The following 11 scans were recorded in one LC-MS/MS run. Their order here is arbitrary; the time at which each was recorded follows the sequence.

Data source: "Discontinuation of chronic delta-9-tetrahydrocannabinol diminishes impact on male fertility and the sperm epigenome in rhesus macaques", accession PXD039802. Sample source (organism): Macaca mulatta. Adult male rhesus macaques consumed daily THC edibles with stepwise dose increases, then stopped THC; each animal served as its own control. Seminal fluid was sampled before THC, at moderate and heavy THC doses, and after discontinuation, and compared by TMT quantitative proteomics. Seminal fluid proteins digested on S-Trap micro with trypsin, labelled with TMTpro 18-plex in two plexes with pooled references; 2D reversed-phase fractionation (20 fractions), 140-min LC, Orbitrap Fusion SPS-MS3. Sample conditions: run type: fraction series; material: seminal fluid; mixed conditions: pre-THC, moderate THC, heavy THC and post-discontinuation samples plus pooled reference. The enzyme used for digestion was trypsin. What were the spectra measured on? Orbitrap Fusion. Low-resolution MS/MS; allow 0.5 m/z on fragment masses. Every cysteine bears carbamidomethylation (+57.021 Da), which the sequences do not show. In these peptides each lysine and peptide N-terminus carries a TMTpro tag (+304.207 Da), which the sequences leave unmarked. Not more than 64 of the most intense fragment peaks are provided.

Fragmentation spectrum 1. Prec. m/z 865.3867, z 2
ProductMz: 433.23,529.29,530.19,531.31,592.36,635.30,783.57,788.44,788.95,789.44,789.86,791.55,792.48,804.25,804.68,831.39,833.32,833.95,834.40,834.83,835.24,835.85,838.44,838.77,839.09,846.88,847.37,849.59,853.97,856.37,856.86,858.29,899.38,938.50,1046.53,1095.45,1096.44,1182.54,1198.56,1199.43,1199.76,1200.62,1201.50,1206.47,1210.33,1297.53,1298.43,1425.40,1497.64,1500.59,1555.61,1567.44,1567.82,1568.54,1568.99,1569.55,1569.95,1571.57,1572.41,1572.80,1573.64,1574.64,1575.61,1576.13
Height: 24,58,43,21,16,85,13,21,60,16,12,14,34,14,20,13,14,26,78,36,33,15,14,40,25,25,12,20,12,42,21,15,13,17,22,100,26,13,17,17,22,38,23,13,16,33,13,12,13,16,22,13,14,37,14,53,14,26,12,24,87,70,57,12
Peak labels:
831.39  y6+
1095.45  y8+
1210.33  y9+
1297.53  y10+
433.23  b1+
635.30  b3+
899.38  b5+
1046.53  b6+
1206.47  b7+
1555.61  b10+
856.37  p-H2O++
1096.44  y8+ 13C
1298.43  y10+ 13C
Peptide call: QSDTYFCMSMR [secure]
Elution time: 73.3 minutes

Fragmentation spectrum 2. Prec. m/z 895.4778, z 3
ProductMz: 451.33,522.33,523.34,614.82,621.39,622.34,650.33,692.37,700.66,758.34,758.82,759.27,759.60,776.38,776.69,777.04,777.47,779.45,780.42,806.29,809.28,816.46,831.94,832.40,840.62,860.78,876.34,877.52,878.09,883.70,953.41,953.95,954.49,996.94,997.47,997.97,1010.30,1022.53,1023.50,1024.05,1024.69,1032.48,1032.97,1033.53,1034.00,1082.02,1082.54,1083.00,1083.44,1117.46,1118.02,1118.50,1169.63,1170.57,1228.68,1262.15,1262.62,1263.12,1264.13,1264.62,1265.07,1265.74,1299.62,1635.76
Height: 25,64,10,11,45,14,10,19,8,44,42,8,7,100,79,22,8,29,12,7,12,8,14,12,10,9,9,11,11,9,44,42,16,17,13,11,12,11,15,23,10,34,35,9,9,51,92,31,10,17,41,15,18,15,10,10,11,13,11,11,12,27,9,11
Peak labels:
451.33  y1+
522.33  y2+
621.39  y3+
692.37  y4+
779.45  y5+
1022.53  y7+
1169.63  y8+
1228.68  b8+
614.82  b8++
1299.62  b9+
650.33  b9++
700.66  b10++
758.34  b11++
831.94  b12++
953.41  b14++
996.94  b15++
1032.97  b16++
1082.02  b17++
1118.02  b18++
877.52  y6-NH3+
776.38  b4-H2O+
1023.50  b16-H2O++
523.34  y2+ 13C
622.34  y3+ 13C
780.42  y5+ 13C
1170.57  y8+ 13C
Peptide call: RLYGSEAFATDFQDSAVAK [secure]
Elution time: 83.2 minutes

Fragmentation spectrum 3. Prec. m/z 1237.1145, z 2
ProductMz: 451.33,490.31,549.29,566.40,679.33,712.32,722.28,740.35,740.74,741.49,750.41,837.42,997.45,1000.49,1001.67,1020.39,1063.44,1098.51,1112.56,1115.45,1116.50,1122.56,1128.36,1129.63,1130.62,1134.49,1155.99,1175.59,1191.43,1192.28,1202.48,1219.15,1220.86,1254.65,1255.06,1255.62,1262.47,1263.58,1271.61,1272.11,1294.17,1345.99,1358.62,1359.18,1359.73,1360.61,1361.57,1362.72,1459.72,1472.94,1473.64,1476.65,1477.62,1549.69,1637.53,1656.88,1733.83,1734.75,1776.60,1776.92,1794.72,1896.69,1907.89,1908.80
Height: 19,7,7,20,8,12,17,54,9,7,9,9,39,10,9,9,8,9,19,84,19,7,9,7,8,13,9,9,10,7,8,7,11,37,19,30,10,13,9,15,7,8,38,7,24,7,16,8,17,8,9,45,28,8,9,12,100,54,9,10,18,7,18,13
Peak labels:
451.33  y1+
566.40  y2+
679.33  y3+
750.41  y4+
997.45  y6+
1112.56  y7+
1358.62  y9+
1473.64  y10+
1733.83  y12+
490.31  b2+
740.35  b4+
1000.49  b6+
1115.45  b7+
1262.47  b8+
1361.57  b9+
1476.65  b10+
1794.72  b13+
1907.89  b14+
722.28  b4-H2O+
1098.51  b7-NH3+
1459.72  b10-NH3+
712.32  a4+
837.42  b5+ or y5+
1116.50  b7+ 13C
1362.72  b9+ 13C
1477.62  b10+ 13C
1734.75  y12+ 13C
1908.80  b14+ 13C
Peptide call: ANSYPYDFVDCSAIDK [secure]
Elution time: 90.7 minutes

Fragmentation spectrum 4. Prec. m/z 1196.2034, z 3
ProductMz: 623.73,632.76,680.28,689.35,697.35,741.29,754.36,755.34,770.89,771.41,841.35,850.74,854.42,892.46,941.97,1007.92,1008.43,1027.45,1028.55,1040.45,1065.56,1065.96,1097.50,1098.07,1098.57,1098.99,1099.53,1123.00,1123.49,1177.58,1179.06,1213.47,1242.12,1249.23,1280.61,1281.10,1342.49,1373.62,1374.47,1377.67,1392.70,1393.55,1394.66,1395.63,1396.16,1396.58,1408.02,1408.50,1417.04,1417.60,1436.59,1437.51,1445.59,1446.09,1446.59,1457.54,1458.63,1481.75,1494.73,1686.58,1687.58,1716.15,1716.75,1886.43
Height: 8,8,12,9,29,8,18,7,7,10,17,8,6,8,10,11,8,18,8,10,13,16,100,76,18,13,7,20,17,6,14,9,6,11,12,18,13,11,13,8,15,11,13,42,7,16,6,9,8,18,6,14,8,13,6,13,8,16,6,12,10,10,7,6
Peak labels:
697.35  y6+
754.36  y7+
841.35  y8+
1027.45  y9+
1213.47  y11+
1342.49  y12+
1457.54  y13+
1686.58  y15+
741.29  b4+
854.42  b5+
1040.45  b7+
1177.58  b8+
632.76  b9++
1377.67  b10+
689.35  b10++
770.89  b11++
850.74  b12++
1007.92  b15++
1065.96  b16++
1123.00  b17++
1280.61  b20++
1373.62  b21++
1417.60  b22++
1446.09  b23++
680.28  y6-NH3+
941.97  b14-H2O++
1408.02  b22-H2O++
1436.59  b23-H2O++
755.34  y7+ 13C
1028.55  y9+ 13C
1458.63  y13+ 13C
1687.58  y15+ 13C
Peptide call: GFTMIGEHSIYCTVNDDEGEWSGPPPACR [secure]
Elution time: 92.9 minutes

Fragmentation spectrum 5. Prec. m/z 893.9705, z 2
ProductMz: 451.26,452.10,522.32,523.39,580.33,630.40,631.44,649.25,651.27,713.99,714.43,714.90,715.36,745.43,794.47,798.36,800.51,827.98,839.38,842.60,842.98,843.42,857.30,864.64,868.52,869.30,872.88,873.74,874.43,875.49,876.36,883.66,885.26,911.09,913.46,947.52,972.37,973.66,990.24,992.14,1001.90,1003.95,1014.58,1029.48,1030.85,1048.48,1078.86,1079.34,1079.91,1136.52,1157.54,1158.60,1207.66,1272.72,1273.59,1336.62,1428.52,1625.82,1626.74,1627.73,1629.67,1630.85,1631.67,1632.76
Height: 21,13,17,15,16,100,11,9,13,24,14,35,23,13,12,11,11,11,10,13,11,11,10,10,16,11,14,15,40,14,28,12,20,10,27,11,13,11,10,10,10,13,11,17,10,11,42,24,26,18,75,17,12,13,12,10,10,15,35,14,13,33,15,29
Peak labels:
630.40  y6+
745.43  y7+
874.43  y8+
1136.52  y10+
1207.66  y11+
580.33  b2+
651.27  b3+
798.36  b4+
913.46  b5+
1157.54  b7+
631.44  y6+ 13C
875.49  y8+ 13C
1158.60  b7+ 13C
Peptide call: FQAFDEDTGLLAR [secure]
Elution time: 93.0 minutes

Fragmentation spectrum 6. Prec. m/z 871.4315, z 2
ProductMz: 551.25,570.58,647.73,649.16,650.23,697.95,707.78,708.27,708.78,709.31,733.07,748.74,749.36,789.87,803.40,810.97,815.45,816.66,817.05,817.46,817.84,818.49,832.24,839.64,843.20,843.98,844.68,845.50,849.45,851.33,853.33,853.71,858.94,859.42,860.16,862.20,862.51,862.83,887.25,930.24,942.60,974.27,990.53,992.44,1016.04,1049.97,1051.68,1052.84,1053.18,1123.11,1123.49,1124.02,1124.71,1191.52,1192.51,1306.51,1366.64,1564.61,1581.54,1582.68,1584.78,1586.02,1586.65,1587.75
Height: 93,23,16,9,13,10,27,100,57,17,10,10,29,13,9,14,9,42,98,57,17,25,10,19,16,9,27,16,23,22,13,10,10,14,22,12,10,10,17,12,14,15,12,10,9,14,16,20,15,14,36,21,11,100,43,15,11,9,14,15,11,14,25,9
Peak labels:
649.16  y5+
849.45  y7+
1191.52  y11+
1306.51  y12+
551.25  b2+
992.44  b7+
1366.64  b10+
862.51  p-H2O++
1192.51  y11+ 13C
Peptide call: MDGPSTVTCINSR [secure]
Elution time: 57.2 minutes

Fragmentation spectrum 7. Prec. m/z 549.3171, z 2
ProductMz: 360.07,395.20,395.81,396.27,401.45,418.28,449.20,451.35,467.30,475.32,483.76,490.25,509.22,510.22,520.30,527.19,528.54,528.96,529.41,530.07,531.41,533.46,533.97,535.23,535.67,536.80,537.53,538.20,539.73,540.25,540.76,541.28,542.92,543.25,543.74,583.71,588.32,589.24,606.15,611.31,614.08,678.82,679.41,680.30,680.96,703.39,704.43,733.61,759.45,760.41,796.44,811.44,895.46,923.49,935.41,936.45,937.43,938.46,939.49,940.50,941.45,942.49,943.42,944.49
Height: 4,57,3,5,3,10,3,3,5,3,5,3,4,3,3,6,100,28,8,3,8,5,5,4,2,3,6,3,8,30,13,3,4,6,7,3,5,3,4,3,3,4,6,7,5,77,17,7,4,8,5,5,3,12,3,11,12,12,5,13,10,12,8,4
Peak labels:
395.20  y3+
680.30  y6+
418.28  b1+
475.32  b2+
588.32  b3+
703.39  b4+
760.41  b5+
923.49  b6+
540.25  p-H2O++
589.24  b3+ 13C
704.43  b4+ 13C
Peptide call: LGLDGYR [secure]
Elution time: 67.4 minutes

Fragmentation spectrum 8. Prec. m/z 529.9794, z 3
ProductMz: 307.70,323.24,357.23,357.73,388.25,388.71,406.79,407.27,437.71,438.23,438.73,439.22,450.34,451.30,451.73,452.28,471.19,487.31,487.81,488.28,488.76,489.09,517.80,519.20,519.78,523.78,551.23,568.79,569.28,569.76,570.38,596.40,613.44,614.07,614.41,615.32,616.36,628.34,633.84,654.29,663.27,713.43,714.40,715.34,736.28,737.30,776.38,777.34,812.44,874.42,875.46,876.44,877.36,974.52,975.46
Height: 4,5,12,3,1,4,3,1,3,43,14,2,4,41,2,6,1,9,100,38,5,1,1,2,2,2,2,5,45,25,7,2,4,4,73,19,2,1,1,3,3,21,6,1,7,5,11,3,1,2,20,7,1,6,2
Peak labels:
451.30  y1+
614.41  y2+
307.70  y2++
713.43  y3+
357.23  y3++
406.79  y4++
663.27  b3+
776.38  b4+
388.71  b4++
875.46  b5+
438.23  b5++
974.52  b6+
487.81  b6++
569.28  b7++
615.32  y2+ 13C
714.40  y3+ 13C
777.34  b4+ 13C
876.44  b5+ 13C
975.46  b6+ 13C
Peptide call: DNELVVYK [secure]
Elution time: 71.3 minutes

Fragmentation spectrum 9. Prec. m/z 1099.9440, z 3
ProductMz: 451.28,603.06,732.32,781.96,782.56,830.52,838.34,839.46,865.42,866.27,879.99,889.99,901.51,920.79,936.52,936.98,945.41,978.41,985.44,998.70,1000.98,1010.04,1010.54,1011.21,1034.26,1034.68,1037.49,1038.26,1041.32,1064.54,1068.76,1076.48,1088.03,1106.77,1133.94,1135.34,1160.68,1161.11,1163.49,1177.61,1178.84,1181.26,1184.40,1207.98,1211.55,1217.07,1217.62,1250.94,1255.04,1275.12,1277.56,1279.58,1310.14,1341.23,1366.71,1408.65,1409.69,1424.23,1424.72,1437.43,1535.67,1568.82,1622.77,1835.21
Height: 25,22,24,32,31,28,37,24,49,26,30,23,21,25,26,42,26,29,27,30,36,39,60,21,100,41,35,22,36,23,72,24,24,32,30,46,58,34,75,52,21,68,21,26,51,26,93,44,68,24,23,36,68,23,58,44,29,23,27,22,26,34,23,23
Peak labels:
451.28  y1+
865.42  y5+
978.41  y6+
1279.58  y9+
1408.65  y10+
1622.77  y12+
830.52  b5+
901.51  b6+
1135.34  b8+
732.32  b11++
781.96  b12++
838.34  b13++
945.41  b15++
1010.04  b16++
1160.68  b19++
1217.62  b20++
1310.14  b22++
1366.71  b23++
1424.72  b24++
1076.48  y7-NH3+
879.99  b14-H2O++
936.52  b15-H2O++
866.27  y5+ 13C
1409.69  y10+ 13C
Peptide call: GVQIQAHPSQLVLTLEGEDIGELDK [secure]
Elution time: 102.0 minutes

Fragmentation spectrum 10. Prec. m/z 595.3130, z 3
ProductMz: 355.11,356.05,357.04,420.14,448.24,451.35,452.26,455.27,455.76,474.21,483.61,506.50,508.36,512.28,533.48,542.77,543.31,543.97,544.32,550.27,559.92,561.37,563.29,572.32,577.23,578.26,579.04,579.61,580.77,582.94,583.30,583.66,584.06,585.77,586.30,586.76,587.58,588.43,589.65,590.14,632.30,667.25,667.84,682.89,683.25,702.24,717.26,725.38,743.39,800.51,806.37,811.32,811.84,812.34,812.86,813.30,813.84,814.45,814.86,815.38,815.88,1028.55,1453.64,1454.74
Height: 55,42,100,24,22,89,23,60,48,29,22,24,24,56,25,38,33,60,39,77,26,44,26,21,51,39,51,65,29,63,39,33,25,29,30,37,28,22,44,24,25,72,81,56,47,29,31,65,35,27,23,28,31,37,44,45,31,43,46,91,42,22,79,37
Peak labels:
561.37  y4+
474.21  y8++
682.89  y12++
455.76  y12+++
420.14  b1+
725.38  b4+
533.48  b7++
1453.64  b11+
702.24  y6-NH3+
559.92  b8-H2O++
550.27  a3+
589.65  p-H2O+++
1454.74  b11+ 13C
Peptide call: DGTFLNLASDDRR [probable]
Elution time: 69.0 minutes

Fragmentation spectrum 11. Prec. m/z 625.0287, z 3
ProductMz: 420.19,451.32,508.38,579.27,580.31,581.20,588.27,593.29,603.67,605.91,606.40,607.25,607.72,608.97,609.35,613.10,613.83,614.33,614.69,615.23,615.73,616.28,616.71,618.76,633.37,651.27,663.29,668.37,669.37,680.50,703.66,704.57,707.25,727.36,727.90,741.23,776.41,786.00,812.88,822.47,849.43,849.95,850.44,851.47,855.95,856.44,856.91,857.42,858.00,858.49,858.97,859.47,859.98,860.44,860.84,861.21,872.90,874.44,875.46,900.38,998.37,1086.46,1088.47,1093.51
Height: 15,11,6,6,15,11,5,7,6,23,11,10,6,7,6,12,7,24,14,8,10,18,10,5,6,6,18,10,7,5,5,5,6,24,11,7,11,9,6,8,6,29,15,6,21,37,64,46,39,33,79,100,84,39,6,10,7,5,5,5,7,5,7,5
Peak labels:
605.91  y7++
727.36  y9++
420.19  b1+
663.29  b3+
776.41  b4+
875.46  b5+
849.95  b9++
Peptide call: DNELVVYKER [probable]
Elution time: 61.6 minutes